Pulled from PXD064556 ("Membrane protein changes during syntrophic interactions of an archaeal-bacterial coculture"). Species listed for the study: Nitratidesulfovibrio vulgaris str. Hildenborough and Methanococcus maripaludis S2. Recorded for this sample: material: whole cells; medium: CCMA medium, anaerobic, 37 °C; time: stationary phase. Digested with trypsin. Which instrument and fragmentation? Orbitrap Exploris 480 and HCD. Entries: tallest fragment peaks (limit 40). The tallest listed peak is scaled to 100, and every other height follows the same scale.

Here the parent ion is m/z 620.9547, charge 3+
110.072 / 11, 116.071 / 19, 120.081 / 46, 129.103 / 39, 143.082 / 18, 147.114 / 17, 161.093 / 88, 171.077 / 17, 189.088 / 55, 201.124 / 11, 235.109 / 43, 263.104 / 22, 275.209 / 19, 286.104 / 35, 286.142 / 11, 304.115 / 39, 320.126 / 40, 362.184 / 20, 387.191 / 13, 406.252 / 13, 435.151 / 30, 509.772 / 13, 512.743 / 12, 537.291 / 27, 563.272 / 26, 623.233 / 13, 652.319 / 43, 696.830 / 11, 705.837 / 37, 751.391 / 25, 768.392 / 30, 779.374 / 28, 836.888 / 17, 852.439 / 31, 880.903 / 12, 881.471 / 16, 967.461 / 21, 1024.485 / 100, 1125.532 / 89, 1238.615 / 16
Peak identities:
147.114 → y1
275.209 → y2
406.252 → y3
537.291 → y4
652.319 → y5
751.391 → y6
852.439 → y7
967.461 → y8
1024.485 → y9
512.743 → y9 2+
1125.532 → y10
563.272 → y10 2+
1238.615 → y11
705.837 → y13 2+
779.374 → y14 2+
836.888 → y15 2+
189.088 → b2
304.115 → b3
623.233 → b6
129.103 → y1-H2O
696.830 → y13-H2O 2+
171.077 → b2-H2O
286.104 → b3-H2O
161.093 → a2
201.124 → TV internal
235.109 → DF-CO internal
263.104 → DF internal
286.142 → GDL internal
320.126 → DFG internal
387.191 → GDLT internal
435.151 → DFGD internal
120.081 → imm. F
Proposed peptides:
* TSDFGDLTGDTVDMMKK	99%
Modified residues: none
Chemical formula: C77H125N19O30S2
Monoisotopic mass: 1859.8281 Da
Explained intensity: 88%
Bond coverage: 14 of 16
Precursor neutral mass: 1859.842 Da